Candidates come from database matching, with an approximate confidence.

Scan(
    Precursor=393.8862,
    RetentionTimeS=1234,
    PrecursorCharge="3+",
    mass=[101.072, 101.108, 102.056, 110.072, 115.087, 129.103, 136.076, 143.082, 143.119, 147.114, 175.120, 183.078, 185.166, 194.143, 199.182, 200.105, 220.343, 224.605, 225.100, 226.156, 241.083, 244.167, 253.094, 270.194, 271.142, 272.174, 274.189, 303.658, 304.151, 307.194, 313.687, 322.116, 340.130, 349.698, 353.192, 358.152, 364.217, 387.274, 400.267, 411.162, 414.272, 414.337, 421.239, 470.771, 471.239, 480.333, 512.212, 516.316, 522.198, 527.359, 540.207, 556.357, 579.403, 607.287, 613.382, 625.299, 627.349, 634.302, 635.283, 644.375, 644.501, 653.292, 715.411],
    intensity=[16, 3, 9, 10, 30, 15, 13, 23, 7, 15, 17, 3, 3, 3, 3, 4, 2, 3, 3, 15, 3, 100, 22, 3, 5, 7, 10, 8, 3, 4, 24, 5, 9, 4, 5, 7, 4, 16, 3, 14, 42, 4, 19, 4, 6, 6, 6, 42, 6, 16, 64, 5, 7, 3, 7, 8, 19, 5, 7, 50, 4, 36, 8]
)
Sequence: DHSAELLGIPK, 0.99
Elemental formula: C52H86N14O17
Species: Acididesulfobacillus acetoxydans
Observed mass: 1178.637 Da
Residues the ladder does not order: D1-H2, G8-I9
Labelled peaks: 101.11 Imm-K, 102.06 Imm-E, 110.07 Imm-H, 129.10 y1-H2O, 147.11 y1, 225.10 a2, 226.16 y2-H2O, 244.17 y2, 253.09 b2, 322.12 b3-H2O, 340.13 b3, 411.16 b4, 414.27 y4, 512.21 a5, 522.20 b5-H2O, 527.36 y5, 540.21 b5, 625.30 a6, 635.28 b6-H2O, 653.29 b6

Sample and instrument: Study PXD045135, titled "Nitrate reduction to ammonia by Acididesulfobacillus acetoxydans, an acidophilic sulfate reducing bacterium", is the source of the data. Species of origin: Acididesulfobacillus acetoxydans. Sample details: strain: DSM 29876; material: cells; medium: anoxic basal medium with glycerol and yeast extract; time: mid-exponential phase; treatment: nitrate as electron acceptor (20 mM nitrate). Enzyme: trypsin. How were the spectra acquired? On Orbitrap Exploris 480, using HCD.